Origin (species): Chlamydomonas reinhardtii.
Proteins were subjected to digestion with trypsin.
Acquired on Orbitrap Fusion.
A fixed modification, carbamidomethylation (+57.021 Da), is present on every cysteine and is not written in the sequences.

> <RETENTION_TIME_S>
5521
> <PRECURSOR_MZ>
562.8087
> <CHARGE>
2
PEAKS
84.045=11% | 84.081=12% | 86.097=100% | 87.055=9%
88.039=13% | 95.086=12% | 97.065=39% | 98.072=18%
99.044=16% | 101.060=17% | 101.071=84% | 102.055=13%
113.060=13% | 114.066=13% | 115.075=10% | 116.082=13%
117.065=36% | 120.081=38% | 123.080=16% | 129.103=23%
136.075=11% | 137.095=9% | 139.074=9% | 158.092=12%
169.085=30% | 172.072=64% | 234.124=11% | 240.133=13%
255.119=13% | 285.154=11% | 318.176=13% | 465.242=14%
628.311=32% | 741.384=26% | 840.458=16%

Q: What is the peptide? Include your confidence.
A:
1. GNIVLYFGNK | 0.99

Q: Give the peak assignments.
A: y3 = 318.176; y4 = 465.242; y5 = 628.311; y6 = 741.384; y7 = 840.458; b2 = 172.072; b3 = 285.154; y1-H2O = 129.103; K-NH3 immonium = 84.081; L/I immonium = 86.097; N immonium = 87.055; F immonium = 120.081; Y immonium = 136.075

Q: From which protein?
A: Clathrin adaptor alpha/beta/gamma-adaptin appendage Ig-like subdomain domain-containing protein (CHLRE_12g488850v5, A0A2K3D282), residues 945 to 954.

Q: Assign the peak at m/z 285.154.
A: The peak at m/z 285.154 is b3: the first 3 residues (GNI), charge 1+.